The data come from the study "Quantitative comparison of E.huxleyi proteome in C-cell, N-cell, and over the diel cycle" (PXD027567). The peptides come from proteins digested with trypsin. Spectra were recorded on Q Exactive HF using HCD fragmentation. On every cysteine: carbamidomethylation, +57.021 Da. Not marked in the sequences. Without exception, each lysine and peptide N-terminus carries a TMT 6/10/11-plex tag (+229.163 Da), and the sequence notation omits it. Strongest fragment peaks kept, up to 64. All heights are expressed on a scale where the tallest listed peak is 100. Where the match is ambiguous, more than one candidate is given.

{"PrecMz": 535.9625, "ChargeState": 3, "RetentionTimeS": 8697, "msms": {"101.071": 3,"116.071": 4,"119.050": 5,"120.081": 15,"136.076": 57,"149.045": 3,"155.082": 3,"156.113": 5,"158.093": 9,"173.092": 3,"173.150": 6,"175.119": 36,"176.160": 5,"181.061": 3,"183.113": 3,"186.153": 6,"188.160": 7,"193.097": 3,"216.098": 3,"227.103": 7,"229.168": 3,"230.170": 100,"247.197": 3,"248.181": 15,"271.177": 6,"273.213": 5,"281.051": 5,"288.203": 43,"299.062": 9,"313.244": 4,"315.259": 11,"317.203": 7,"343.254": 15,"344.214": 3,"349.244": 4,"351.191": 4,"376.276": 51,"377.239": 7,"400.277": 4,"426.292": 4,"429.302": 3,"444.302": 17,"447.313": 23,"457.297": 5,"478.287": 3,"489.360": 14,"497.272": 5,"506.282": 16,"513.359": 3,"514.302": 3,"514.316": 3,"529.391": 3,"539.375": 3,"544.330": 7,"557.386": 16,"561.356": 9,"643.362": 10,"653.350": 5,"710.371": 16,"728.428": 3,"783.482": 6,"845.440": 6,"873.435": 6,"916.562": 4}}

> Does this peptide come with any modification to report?
No, nothing to report.

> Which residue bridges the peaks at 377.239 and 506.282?
Gap: 129.043 | Match: glutamate (E) | Residue mass: 129.043

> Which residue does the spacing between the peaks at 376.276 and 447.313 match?
They sit 71.037 apart, and that matches alanine (A) (residue mass 71.037).

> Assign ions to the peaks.
230.170,intact tag
136.076,immonium Y
376.276,y1
447.313,y2
710.371,b4
506.282,b2
120.081,immonium F
561.356,y3
377.239,b1
544.330,y3-NH3
873.435,b5
845.440,a5
653.350,b3
349.244,a1
478.287,a2
429.302,y2-H2O

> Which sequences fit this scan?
{"FEFGYATNAK": 0.99}

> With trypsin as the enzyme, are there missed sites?
None were missed.